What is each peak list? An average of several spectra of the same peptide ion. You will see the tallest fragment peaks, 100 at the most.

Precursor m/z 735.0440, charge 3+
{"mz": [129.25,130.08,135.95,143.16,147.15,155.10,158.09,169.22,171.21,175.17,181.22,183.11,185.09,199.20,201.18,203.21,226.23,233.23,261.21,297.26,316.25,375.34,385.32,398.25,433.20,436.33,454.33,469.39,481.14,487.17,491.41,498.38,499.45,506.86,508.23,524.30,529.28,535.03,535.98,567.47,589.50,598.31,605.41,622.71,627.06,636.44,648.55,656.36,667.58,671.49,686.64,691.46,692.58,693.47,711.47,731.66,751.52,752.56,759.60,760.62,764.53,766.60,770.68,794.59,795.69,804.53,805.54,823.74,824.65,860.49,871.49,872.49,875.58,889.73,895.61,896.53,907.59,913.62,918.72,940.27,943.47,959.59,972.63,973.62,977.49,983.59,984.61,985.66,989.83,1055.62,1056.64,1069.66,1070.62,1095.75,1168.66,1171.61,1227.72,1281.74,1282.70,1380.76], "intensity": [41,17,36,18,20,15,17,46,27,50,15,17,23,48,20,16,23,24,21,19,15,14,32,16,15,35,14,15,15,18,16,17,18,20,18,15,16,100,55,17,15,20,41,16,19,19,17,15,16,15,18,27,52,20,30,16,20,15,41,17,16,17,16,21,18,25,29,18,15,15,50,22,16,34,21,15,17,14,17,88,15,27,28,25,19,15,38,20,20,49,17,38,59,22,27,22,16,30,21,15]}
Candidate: AGPVTMEHVLLALHETEAER - firm, 99%
Modified residues: none
Formula: C95H155N27O31S
Monoisotopic mass: 2202.1103 Da
Peak labels: b2 129.25, y1 175.17, b3 226.23, a4 297.26, y3 375.34, y7^2 436.33, y5 605.41, y18^3 692.58, y19^3 711.47, y13^2 759.60, y7 871.49, y7 iso1 872.49, y15^2 889.73, y16^2 940.27, y8 984.61, y8 iso1 985.66, y17^2 989.83, y9 1055.62, y9 iso1 1056.64, y10 1168.66, y11 1281.74, y11 iso1 1282.70, y12 1380.76

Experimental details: The sample originates from Zea mays. Fragmentation by HCD. Fragment masses are of low resolution, good to about 0.5 m/z.